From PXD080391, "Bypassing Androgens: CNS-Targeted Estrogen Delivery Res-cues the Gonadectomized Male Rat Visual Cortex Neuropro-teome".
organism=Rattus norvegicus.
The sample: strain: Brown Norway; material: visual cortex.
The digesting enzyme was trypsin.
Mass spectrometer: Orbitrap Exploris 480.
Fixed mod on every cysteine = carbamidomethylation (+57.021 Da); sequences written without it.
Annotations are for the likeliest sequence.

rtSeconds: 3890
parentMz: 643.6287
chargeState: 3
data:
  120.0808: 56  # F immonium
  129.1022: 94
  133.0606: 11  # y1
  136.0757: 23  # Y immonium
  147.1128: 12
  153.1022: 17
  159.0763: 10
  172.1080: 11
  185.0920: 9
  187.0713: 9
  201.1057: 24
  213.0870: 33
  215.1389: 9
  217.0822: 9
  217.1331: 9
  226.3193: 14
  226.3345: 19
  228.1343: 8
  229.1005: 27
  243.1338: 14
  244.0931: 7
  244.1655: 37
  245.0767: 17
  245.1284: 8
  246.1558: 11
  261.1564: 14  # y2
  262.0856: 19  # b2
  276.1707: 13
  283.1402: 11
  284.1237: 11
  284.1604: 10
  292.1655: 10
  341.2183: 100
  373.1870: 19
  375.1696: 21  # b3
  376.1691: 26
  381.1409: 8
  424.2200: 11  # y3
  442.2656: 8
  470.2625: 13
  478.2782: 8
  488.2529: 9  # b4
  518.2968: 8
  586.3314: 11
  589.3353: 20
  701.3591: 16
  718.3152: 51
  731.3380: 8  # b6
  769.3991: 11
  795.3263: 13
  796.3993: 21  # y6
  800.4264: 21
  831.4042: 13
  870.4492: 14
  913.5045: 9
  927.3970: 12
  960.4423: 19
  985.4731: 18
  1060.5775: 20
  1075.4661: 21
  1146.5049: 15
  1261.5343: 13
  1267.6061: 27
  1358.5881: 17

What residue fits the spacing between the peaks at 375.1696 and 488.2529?
Observed difference: 113.0833. Matching residue: leucine or isoleucine (L/I). Residue mass: 113.0841.

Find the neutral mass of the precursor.
The value is 1927.864 Da, the product of (m/z − 1.00728) and 3.

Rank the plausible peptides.
TCLLNETGDEPFQYKN
Probability: 0.99
Probably mixed in: FKLEAPDADELPRSDFDPGQDTYQHPPK, charge 5, m/z 643.51; its peaks: 147.1128 y1, 244.1655 y2, 276.1707 b2, 341.2183 y3, 478.2782 y4, 518.2968 b4, 589.3353 b5, 769.3991 y6, 870.4492 y7, 985.4731 y8, 1267.6061 y11